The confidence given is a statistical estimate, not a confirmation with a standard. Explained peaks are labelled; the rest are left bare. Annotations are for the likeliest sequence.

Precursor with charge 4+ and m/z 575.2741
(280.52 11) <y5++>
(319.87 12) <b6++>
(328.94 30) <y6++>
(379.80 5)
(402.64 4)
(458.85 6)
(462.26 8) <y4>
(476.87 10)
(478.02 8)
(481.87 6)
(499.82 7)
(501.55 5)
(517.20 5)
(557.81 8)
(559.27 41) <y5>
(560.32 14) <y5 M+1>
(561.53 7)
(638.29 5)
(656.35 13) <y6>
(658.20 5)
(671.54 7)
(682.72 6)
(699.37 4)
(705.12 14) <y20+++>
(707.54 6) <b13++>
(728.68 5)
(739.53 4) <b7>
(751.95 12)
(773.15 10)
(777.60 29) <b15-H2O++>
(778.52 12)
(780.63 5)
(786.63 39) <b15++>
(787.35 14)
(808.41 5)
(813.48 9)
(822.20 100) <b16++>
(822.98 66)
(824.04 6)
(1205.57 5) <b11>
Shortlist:
- ADSIHNTYSTDHASAAPPSVTR | 90%
Modifications: none
Elemental formula: C96H148N30O36
Monoisotopic mass: 2297.0673 Da
Precursor mass error: +0.0 ppm
Explained intensity: 57%
Backbone bonds with an ion: 9 of 21
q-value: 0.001
Observed mass: 2297.067 Da
Residues the ladder does not order: A1-D2, S3-N6, Y8-D11, H12-A13, S14-A15, S19-R22

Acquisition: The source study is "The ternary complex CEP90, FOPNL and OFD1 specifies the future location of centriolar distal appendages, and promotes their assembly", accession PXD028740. This sample is of Homo sapiens origin. The sample: strain: HEK293 Flp-In T-REx; material: centrosome-nucleus complexes; extract: streptavidin pull-down (BioID). Enzyme used for proteolysis: trypsin. The instrument was Orbitrap Fusion, and the fragmentation method was CID. The fragment scans are low resolution (about ±0.5 m/z).